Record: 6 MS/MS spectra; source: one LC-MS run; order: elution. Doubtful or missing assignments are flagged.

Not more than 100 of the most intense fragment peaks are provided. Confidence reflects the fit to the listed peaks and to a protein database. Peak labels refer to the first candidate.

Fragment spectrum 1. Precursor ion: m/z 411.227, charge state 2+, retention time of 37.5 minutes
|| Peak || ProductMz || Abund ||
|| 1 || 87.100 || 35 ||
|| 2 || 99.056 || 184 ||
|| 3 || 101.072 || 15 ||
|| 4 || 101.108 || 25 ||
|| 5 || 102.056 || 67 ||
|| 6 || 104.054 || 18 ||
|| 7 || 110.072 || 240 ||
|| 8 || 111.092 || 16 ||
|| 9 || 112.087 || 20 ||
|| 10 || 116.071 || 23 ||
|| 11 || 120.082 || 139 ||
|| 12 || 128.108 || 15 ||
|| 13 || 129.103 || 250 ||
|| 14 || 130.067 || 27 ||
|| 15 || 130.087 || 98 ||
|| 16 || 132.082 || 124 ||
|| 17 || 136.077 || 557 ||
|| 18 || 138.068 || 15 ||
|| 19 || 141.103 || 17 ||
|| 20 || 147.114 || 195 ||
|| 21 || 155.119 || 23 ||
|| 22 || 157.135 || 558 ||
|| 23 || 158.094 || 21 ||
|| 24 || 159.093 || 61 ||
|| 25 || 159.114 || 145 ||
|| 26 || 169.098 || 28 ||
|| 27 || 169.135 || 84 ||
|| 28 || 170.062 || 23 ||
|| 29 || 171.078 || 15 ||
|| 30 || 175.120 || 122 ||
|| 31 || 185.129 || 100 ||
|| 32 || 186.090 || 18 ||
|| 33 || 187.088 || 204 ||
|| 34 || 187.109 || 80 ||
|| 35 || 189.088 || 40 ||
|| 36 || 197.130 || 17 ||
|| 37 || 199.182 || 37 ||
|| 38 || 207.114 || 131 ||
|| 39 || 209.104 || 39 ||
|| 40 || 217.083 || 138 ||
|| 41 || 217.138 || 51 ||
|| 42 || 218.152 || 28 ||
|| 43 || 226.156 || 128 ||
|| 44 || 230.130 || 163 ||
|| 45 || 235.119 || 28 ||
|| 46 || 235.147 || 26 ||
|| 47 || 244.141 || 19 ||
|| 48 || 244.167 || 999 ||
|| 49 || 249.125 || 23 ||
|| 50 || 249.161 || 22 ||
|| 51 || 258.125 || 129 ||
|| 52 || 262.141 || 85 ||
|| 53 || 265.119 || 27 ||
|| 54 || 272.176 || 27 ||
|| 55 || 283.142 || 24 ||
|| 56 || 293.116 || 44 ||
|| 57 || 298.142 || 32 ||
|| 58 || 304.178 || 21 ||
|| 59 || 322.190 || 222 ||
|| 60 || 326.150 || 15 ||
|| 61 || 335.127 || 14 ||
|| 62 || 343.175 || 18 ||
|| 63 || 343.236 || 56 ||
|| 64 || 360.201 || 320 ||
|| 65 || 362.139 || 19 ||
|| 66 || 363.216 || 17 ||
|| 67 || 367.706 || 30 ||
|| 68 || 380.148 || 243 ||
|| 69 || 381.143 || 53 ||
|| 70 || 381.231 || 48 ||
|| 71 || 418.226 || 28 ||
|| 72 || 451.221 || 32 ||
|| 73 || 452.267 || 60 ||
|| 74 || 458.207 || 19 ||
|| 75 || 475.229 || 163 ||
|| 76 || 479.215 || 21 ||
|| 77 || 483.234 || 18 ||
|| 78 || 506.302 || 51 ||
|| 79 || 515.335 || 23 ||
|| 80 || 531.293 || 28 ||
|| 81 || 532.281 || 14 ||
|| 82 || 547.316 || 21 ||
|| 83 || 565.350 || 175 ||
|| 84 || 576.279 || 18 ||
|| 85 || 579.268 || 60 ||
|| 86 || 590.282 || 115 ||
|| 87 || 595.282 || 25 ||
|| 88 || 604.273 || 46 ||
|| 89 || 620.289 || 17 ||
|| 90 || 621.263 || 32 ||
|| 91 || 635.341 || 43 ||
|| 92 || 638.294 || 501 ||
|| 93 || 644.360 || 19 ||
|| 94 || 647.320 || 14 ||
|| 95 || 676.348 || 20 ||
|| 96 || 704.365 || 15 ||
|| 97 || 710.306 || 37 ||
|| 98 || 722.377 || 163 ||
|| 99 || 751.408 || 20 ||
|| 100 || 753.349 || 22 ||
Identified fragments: y1 +K 147.11, y2 +P 244.17, y3 +V 343.24, y4 +Y 506.30, y5 +E 635.34, y6 +S 722.38, b2 +VS 187.11, b4 +EY 479.22, y1-H2O 129.10, y1-NH3 130.09, y2-H2O 226.16, y6-H2O 704.37, b2-H2O 169.10, b3-H2O 298.14, a2 159.11, a4 451.22, int SEY-H2O 362.14, int SEY 380.15, imm(K) 101.11, imm(E) 102.06, imm(Y) 136.08
Plausible peptides:
1. VSEYVPK: 0.99
Theoretical neutral mass: 820.4331 Da
Intensity explained: 37%
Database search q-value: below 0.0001

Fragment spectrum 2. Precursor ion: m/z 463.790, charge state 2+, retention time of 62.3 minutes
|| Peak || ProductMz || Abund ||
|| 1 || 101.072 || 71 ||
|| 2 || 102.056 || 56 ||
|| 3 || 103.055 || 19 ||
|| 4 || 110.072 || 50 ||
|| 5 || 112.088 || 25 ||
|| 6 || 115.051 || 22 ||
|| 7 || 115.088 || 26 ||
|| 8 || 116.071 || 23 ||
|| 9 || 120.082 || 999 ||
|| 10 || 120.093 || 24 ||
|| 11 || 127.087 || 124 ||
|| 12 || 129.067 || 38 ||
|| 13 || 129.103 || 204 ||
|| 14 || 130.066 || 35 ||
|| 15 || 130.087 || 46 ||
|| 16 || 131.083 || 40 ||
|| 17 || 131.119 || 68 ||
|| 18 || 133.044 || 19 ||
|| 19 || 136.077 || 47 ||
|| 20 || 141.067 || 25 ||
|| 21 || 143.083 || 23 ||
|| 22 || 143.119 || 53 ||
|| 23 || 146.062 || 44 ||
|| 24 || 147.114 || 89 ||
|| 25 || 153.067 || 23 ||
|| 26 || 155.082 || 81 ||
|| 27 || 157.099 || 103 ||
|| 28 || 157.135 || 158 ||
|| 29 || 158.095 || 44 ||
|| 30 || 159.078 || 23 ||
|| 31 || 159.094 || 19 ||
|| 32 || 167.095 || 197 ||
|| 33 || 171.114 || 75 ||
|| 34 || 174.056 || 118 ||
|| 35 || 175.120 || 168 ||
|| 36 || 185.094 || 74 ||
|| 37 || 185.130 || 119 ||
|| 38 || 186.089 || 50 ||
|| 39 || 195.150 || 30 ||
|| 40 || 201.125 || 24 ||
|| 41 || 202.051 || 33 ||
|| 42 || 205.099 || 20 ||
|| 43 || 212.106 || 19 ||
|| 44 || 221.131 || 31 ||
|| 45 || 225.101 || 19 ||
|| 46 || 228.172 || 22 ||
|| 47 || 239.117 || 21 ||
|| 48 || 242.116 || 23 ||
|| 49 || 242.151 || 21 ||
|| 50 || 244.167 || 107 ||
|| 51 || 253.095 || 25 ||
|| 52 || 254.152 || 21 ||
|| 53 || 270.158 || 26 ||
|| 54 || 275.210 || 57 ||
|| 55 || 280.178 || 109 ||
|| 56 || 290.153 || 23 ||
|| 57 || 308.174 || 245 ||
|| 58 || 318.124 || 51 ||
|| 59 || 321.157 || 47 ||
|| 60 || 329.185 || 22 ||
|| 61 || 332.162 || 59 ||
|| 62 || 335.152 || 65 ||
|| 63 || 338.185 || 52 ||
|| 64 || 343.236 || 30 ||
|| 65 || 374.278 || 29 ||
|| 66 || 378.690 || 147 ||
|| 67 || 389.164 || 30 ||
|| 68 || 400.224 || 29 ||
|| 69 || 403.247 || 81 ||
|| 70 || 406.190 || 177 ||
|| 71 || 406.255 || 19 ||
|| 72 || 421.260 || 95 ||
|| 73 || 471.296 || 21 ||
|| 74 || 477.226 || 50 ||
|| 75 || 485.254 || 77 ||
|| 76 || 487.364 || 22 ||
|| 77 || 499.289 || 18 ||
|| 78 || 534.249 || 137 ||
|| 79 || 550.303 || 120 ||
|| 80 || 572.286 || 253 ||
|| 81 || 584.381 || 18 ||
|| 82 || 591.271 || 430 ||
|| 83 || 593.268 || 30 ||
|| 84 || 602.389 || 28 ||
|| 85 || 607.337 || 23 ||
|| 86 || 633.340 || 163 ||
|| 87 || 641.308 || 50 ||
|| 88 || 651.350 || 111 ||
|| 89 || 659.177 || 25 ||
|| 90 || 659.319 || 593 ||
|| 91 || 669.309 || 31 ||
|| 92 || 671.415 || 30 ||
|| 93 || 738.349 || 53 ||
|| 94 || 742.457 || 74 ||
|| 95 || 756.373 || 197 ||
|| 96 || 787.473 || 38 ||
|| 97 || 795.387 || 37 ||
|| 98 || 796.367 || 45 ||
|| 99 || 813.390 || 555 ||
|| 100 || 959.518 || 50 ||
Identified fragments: y1 +K 147.11, y2 +P 244.17, y3 +V 343.24, y4 +Q 471.30, y5 +I 584.38, y6 +S 671.42, y7 +A 742.46, b2 +LA 185.13, y1-H2O 129.10, y1-NH3 130.09, a2 157.14, a3 228.17, imm(Q) 101.07
Plausible peptides:
1. LAASIQVPK: 0.90
Theoretical neutral mass: 925.5597 Da
Intensity explained: 12%
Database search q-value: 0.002
From protein: E1 ubiquitin-activating enzyme (A0A8R2AJ07)
Position in protein: 781-789
Probably co-isolated: IGPSSFYR (2+, m/z 463.74): b2 171.11, y1 175.12, y2 338.19, y3 485.25, y4 572.29, y5 659.32, y6 756.37, y7 813.39

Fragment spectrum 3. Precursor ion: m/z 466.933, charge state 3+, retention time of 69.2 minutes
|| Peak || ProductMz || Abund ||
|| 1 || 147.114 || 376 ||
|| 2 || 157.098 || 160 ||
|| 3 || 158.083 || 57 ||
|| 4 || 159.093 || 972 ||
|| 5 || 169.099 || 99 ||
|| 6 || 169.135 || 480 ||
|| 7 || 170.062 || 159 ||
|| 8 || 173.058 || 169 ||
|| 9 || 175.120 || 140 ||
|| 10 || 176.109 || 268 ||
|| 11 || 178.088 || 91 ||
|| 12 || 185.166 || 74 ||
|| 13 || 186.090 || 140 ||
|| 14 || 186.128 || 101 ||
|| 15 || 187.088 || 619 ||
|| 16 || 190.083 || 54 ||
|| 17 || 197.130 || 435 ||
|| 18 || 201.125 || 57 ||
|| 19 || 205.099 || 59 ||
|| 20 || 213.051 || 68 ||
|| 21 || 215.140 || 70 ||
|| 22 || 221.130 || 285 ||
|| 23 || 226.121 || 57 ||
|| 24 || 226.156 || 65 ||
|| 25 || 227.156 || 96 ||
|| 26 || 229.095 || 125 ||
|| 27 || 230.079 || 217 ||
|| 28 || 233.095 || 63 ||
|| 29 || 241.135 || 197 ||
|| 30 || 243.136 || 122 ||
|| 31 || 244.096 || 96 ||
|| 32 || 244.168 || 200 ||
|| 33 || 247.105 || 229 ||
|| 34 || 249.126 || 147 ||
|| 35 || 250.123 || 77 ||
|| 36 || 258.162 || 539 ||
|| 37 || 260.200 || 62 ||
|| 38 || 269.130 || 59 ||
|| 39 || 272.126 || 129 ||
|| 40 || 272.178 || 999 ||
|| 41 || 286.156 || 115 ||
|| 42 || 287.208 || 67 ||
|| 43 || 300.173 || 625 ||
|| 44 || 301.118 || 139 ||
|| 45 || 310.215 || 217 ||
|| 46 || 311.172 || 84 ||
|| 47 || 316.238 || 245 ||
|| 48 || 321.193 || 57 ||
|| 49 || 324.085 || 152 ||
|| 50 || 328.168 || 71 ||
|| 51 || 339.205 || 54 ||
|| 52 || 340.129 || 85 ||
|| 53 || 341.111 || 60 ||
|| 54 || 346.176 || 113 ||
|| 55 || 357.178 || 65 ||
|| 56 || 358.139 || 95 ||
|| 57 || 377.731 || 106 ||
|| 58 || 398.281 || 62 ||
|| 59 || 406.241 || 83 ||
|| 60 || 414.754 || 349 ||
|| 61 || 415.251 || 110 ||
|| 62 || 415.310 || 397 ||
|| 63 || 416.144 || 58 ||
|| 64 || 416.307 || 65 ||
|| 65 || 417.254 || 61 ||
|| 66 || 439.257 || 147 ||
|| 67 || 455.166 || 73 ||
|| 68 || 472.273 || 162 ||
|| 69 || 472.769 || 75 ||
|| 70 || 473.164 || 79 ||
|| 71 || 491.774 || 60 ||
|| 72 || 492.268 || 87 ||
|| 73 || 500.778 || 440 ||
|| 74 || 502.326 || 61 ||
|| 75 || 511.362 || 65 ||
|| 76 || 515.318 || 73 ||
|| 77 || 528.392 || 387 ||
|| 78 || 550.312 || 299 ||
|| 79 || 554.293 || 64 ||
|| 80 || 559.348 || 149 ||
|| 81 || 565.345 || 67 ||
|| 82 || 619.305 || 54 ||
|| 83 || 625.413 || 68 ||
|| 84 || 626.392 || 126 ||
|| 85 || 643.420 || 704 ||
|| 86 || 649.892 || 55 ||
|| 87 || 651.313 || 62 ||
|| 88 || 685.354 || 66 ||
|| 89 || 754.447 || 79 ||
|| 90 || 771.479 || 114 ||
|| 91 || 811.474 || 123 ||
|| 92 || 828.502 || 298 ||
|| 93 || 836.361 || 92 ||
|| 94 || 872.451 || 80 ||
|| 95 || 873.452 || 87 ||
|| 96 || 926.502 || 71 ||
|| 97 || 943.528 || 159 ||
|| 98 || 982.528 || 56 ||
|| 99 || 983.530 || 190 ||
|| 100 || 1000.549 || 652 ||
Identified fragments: y1 +K 147.11, y7^2 415.25, y8 +N 943.53, y8^2 472.27, y9 +G 1000.55, y9^2 500.78, y10^2 +V 550.31, b2 +LW 300.17, y5-H2O 626.39, y6-H2O 754.45, y6-H2O^2 377.73, y7-H2O 811.47, y7-H2O^2 406.24, y8-NH3 926.50, y9-H2O 982.53, y9-NH3 983.53, y9-H2O^2 491.77, y9-NH3^2 492.27, a2 272.18, int GNG 229.10, imm(W) 159.09
Plausible peptides:
1. LWVGNGQEIVRK: 0.80

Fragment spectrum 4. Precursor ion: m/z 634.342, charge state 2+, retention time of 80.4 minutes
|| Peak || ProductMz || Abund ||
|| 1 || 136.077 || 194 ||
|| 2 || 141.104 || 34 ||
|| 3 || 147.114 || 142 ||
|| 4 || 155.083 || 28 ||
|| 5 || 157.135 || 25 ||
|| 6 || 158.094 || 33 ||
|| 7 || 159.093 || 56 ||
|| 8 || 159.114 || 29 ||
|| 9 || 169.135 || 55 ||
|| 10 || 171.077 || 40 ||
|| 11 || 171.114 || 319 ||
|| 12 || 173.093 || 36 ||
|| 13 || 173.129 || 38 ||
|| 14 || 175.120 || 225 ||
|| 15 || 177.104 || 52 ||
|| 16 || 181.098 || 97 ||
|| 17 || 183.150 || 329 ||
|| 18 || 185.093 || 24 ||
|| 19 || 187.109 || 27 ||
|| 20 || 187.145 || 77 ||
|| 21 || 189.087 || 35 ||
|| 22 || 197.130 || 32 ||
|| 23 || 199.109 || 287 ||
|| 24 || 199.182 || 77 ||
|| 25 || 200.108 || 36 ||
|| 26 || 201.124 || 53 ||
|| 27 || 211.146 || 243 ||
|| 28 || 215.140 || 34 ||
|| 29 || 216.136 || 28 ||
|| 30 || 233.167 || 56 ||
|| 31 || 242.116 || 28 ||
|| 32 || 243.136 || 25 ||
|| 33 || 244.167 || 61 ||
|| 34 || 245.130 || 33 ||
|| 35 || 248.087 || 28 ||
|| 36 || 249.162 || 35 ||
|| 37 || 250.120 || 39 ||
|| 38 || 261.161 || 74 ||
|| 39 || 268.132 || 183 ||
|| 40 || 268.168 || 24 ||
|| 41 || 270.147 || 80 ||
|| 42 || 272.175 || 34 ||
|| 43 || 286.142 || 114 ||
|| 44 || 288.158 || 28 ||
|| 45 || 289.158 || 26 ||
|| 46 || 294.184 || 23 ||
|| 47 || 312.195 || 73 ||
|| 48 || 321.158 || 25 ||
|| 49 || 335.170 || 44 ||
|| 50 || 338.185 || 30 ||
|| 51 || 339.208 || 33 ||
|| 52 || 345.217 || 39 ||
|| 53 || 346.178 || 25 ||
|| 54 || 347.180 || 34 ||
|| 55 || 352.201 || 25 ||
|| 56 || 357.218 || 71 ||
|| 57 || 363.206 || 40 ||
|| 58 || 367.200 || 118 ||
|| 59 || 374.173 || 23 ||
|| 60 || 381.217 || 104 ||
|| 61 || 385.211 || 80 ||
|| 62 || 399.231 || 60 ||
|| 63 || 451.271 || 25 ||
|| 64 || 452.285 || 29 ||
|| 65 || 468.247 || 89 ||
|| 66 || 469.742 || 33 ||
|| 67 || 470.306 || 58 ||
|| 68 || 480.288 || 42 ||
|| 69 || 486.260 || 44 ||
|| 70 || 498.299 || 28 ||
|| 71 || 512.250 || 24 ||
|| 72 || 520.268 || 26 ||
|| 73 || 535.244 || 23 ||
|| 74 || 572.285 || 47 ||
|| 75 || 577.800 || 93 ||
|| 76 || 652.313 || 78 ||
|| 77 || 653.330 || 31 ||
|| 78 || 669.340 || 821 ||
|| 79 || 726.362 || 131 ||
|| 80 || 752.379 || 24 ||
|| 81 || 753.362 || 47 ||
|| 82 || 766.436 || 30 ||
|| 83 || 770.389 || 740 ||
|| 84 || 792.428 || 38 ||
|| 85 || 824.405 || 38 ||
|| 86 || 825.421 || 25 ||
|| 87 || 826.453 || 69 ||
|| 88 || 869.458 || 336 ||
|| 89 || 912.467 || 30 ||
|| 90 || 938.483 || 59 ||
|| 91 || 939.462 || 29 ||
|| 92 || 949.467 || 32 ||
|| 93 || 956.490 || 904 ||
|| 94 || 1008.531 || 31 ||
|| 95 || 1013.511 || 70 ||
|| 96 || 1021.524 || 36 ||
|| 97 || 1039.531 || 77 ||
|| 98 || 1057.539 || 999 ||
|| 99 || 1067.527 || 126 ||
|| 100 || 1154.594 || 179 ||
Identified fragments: y1 +R 175.12, y2 +Y 338.19, y4 +SF 572.29, y5 +P 669.34, y5^2 335.17, y6 +T 770.39, y7 +V 869.46, y8 +S 956.49, y9 +T 1057.54, y10 +P 1154.59, y10^2 577.80, b2 +LP 211.15, b3 +T 312.20, b4 +S 399.23, b5 +V 498.30, y1-NH3 158.09, y2-NH3 321.16, y5-NH3 652.31, y6-H2O 752.38, y6-NH3 753.36, y8-H2O 938.48, y8-NH3 939.46, y8-H2O^2 469.74, y9-H2O 1039.53, y9-H2O^2 520.27, b3-H2O 294.18, b4-H2O 381.22, b5-H2O 480.29, a2 183.15, int SV-CO 159.11, int TS-H2O 171.08, int PT-CO 171.11, int VT-CO 173.13, int PT-H2O 181.10, int PS 185.09, int SV 187.11, int TS 189.09, int PT 199.11, int VT 201.12, int PTS-H2O 268.13, int TSV-H2O 270.15, int PTS 286.14, int TSV 288.16, int PTSV 385.21, int PTSVT 486.26, imm(Y) 136.08
Plausible peptides:
1. LPTSVTPSFYR: 0.99
Theoretical neutral mass: 1266.6608 Da
Intensity explained: 75%
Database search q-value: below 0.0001

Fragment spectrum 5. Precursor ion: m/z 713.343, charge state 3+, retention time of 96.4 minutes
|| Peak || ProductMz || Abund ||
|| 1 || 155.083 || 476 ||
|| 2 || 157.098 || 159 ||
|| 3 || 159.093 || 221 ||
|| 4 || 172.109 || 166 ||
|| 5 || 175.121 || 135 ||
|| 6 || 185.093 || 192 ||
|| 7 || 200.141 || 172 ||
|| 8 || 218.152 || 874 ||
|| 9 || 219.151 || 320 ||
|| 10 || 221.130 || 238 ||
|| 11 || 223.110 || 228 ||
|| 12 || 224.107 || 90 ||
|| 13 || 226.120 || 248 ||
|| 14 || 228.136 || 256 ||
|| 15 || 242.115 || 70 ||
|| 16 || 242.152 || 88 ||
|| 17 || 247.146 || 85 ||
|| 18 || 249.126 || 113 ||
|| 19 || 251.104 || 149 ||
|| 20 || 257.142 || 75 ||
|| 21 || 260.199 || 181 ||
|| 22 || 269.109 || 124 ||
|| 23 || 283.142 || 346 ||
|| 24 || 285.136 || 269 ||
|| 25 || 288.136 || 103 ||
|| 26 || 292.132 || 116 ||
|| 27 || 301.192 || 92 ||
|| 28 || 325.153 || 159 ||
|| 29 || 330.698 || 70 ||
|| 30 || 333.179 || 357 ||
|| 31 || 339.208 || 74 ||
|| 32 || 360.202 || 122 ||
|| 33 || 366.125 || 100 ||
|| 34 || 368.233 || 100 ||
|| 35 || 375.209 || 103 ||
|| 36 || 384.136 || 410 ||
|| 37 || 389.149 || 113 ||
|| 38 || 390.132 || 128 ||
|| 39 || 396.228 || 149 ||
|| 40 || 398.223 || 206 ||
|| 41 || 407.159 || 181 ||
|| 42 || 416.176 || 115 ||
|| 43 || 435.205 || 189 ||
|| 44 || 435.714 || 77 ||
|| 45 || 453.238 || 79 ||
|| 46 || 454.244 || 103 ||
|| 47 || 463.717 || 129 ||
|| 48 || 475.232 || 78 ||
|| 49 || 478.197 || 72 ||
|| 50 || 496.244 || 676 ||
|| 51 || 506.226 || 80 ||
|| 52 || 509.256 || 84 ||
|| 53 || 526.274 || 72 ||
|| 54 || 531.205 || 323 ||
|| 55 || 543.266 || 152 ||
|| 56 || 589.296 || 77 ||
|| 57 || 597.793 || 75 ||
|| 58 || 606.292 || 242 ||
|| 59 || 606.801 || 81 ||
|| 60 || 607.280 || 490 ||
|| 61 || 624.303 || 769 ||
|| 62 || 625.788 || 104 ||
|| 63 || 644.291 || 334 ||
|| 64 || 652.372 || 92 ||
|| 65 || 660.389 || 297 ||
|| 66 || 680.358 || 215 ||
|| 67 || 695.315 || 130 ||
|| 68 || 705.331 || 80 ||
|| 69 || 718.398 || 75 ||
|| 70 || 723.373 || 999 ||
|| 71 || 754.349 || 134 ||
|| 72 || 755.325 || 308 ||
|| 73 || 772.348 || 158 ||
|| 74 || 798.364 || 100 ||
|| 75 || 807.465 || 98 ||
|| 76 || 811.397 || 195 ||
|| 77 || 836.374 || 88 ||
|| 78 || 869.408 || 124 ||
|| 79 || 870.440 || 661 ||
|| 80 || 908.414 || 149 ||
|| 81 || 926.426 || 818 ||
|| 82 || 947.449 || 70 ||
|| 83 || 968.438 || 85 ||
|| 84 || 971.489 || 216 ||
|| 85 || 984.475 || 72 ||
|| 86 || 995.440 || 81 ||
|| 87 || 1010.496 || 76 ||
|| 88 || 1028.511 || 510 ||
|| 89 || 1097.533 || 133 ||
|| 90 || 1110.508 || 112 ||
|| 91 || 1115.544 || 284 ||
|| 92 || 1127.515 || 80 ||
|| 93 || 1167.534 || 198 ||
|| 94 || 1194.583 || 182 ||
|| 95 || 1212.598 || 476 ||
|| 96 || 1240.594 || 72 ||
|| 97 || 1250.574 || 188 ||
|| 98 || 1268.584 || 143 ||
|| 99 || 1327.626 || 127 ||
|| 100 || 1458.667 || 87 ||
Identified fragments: y2 +AK 218.15, y3 +D 333.18, y4 +Y 496.24, y5 +Q 624.30, y6 +V 723.37, y7 +F 870.44, y8 +T 971.49, y9 +G 1028.51, y10 +S 1115.54, y11 +P 1212.60, y11^2 606.80, y12 +D 1327.63, y13 +M 1458.67, y14^2 +H 798.36, b2 +GP 155.08, b3 +Q 283.14, b4 +L 396.23, b6 +FH 680.36, b7 +M 811.40, b8 +D 926.43, b8^2 463.72, b10 +PS 1110.51, b11 +G 1167.53, b12 +T 1268.58, y2-H2O 200.14, y5-H2O 606.29, y5-NH3 607.28, y9-H2O 1010.50, y10-H2O 1097.53, y11-H2O 1194.58, y11-H2O^2 597.79, b5-NH3 526.27, b8-H2O 908.41, b12-H2O 1250.57, b12-H2O^2 625.79, a4 368.23, a12 1240.59, int PS-CO 157.10, int PS 185.09, int FV-CO 219.15, int TF-CO 221.13, int PSG-H2O 224.11, int PQ 226.12, int VQ 228.14, int PSG 242.12, int QL 242.15, int FV 247.15, int TF 249.13, int FH-CO 257.14, int HM 269.11, int FH 285.14, int QY 292.13, int PQL 339.21, int HMD 384.14, int LFH 398.22, int QYD 407.16, int FHM 416.18, int QYDA 478.20, int VQYD 506.23, int FHMD 531.21
Plausible peptides:
1. GPQLFHMDPSGTFVQYDAK: 0.99
Theoretical neutral mass: 2136.9939 Da
Intensity explained: 74%
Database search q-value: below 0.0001
From protein: Proteasome subunit alpha type (692836, A0A8R2DQD6)
Position in protein: 151-169

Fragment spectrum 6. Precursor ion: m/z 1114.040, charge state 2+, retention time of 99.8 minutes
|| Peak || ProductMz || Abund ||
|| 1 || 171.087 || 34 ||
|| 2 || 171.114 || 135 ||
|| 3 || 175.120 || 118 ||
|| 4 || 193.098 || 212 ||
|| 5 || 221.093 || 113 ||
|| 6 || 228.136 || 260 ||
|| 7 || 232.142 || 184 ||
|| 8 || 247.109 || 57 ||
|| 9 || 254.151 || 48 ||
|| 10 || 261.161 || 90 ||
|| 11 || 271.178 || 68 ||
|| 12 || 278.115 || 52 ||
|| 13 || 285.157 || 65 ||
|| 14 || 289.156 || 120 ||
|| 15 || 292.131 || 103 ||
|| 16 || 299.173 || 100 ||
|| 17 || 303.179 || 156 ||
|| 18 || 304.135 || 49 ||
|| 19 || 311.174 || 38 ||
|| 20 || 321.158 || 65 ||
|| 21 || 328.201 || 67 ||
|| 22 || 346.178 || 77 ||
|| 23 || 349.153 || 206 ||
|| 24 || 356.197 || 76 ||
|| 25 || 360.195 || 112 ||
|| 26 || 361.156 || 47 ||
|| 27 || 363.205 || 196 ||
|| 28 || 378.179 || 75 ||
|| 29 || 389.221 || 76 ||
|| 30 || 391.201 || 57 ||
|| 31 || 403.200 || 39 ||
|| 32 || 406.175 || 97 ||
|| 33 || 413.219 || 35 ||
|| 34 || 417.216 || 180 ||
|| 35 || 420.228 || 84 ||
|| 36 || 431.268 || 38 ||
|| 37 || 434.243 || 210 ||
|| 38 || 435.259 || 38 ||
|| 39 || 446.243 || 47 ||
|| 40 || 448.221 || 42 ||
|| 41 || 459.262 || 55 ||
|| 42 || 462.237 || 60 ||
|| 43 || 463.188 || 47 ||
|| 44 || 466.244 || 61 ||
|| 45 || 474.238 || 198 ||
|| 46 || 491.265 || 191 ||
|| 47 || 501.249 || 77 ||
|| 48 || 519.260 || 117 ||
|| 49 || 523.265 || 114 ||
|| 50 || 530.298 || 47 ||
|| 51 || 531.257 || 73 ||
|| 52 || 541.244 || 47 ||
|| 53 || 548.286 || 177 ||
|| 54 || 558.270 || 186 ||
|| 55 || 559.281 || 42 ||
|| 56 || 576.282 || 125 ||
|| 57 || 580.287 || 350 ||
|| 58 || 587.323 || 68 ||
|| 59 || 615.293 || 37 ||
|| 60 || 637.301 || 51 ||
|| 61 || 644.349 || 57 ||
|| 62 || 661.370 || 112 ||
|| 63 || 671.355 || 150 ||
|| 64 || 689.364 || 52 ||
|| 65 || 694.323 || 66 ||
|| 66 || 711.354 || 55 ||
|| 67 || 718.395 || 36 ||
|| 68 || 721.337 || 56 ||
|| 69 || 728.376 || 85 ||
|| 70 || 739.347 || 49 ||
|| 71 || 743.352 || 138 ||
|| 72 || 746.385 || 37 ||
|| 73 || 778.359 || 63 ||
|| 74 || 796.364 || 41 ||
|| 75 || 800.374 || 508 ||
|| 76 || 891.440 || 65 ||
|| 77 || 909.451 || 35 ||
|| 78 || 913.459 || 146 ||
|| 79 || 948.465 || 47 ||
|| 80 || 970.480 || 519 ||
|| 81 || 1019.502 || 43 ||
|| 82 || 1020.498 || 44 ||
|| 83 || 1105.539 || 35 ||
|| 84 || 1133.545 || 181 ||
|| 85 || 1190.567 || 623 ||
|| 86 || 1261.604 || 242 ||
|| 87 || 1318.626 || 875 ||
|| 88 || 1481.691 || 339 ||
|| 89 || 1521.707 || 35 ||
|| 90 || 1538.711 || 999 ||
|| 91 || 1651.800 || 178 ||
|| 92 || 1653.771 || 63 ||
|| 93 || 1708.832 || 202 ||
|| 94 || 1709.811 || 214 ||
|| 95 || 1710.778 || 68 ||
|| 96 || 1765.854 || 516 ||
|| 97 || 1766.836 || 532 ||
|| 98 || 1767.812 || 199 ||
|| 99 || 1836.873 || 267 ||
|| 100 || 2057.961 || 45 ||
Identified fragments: y1 +R 175.12, y2 +G 232.14, y3 +A 303.18, y4 +Y 466.24, y5 +G 523.27, y6 +G 580.29, y7 +Y 743.35, y8 +G 800.37, y9 +L 913.46, y10 +G 970.48, y11 +Y 1133.55, y12 +G 1190.57, y13 +A 1261.60, y14 +G 1318.63, y15 +Y 1481.69, y16 +G 1538.71, y17 +L 1651.80, y18 +G 1708.83, y19 +G 1765.85, y20 +A 1836.87, b2 +GI 171.11, b3 +G 228.14, b4 +Y 391.20, b5 +A 462.24, b6 +G 519.26, b7 +G 576.28, b8 +L 689.36, b9 +G 746.39, b10 +Y 909.45, b6-H2O 501.25, b7-H2O 558.27, b8-H2O 671.36, b9-H2O 728.38, b10-H2O 891.44, b11-H2O 948.47, b12-H2O 1019.50, a4 363.21, a5 434.24, a6 491.27, a7 548.29, a8 661.37, a9 718.40, int GY-CO 193.10, int GY 221.09, int GYG 278.12, int GGLG 285.16, int GYA 292.13, int AGGL 299.17, int GYAG 349.15, b12-H2O isotope 1020.50
Plausible peptides:
1. GIGYAGGLGYGAGYGLGYGGYAGR: 0.99
Theoretical neutral mass: 2226.0494 Da
Intensity explained: 72%
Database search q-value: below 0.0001

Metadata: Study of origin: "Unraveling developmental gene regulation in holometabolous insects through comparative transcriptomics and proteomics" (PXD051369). The sample comes from Bombyx mori. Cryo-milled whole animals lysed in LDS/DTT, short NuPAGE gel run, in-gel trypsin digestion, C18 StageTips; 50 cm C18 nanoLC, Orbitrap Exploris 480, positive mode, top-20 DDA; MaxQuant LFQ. Sample details: material: whole animal; time: egg, freshly laid (white); stage: egg. The digesting enzyme was trypsin. These are HCD spectra acquired on Orbitrap Exploris 480.